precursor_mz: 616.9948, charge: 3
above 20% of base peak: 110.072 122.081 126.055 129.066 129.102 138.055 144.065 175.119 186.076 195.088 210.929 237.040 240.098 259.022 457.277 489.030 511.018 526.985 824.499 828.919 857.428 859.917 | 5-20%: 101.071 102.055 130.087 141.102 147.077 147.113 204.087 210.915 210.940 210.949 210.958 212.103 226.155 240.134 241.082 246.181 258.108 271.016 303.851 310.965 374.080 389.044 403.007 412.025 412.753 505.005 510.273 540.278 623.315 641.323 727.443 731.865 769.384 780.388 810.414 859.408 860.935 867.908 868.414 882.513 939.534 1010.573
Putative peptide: KTAAASGDHAGPTAAAAKPR
Probability: 80%
Measured neutral mass: 1847.963 Da
Fragment assignments:
* 110.072 = Imm-H
* 828.919 = b19-18^2
* 175.119 = y1
* 939.534 = y10
* 860.935 = y19^2
* 810.414 = y18^2
* 882.513 = y9
* 623.315 = y13-17^2
* 1010.573 = y11

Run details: The sample was obtained from Macrostomum lignano. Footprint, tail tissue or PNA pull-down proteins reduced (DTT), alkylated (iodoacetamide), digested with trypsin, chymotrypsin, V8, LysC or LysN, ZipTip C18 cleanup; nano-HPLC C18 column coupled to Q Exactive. Protease for the digest: trypsin. Acquisition details: instrument Q Exactive, fragmentation HCD.